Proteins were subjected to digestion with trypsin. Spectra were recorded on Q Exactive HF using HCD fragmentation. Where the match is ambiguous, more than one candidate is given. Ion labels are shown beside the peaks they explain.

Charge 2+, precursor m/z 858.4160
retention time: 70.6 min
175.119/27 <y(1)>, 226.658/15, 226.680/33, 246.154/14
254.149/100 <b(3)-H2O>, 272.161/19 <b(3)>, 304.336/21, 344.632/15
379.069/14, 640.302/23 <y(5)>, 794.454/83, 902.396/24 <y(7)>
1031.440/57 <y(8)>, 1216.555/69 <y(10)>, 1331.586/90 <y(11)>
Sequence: GTLIDGKEFDNSYTR, probability 99%
Elemental formula: C74H114N20O27 | Calculated monoisotopic mass: 1714.8162 Da | Precursor error: +0.7 ppm | Intensity explained: 68% | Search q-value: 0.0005 | Measured neutral mass: 1714.817 Da | Order taken from the database: G1-L3, G6-K7, F9-D10, N11-T14